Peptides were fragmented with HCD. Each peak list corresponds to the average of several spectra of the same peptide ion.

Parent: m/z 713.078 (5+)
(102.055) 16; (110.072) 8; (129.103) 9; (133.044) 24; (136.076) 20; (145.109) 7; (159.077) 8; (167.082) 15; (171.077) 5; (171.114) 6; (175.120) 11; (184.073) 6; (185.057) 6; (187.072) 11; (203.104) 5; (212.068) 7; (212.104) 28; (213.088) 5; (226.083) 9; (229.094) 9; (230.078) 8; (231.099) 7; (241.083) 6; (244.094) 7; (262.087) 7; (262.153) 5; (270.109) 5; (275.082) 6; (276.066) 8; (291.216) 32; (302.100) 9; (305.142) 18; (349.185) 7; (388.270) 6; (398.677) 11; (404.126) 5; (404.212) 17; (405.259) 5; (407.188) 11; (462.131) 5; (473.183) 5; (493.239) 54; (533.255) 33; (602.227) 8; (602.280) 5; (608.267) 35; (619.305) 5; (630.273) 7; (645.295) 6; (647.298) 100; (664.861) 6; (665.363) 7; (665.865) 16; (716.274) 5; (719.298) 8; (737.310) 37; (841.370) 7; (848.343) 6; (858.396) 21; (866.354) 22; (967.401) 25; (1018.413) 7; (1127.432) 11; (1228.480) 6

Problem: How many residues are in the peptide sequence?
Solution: Residues: 31.

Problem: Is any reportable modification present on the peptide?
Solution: Yes, the peptide carries an iTRAQ 4-plex tag on the N-terminus, carbamidomethylation on C1, carbamidomethylation on C9, carbamidomethylation on C16 and carbamidomethylation on C22.

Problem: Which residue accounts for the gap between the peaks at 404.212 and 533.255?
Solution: A gap of 129.043 fits glutamate (E), residue mass 129.043.

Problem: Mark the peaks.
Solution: 102.055 is Imm-E; 133.044 is Imm-C(cam); 145.109 is tag ion; 159.077 is int. DA-CO; 175.120 is y1; 187.072 is int. DA; 203.104 is int. TE-CO; 212.104 is int. NP; 213.088 is int. TE-H2O; 226.083 is int. EN-H2O; 229.094 is int. NN; 231.099 is int. TE; 244.094 is int. EN; 262.087 is int. TC[+57.0215]; 262.153 is y2; 275.082 is int. C[+57.0215]N; 276.066 is int. C[+57.0215]D; 302.100 is int. DAD; 305.142 is b1; 349.185 is y3; 404.126 is int. C[+57.0215]NE; 404.212 is b2; 462.131 is int. C[+57.0215]DAD; 473.183 is int. NPTC[+57.0215]; 493.239 is y5; 533.255 is b3; 602.227 is int. PTC[+57.0215]NE; 608.267 is y6; 619.305 is a4; 630.273 is b4-NH3; 647.298 is b4; 716.274 is int. PTC[+57.0215]NEN; 719.298 is y7-H2O; 737.310 is y7; 841.370 is b6-NH3; 848.343 is y8-H2O; 858.396 is b6; 866.354 is y8; 967.401 is y9; 1127.432 is y10; 1228.480 is y11

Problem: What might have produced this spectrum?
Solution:
#1 [+144.1021]-C[+57.0215]VENPNPTC[+57.0215]NENNGGC[+57.0215]DADATC[+57.0215]TEEDSGSSR (99%)

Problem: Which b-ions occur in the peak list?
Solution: b1, b2, b3, b4 and b6.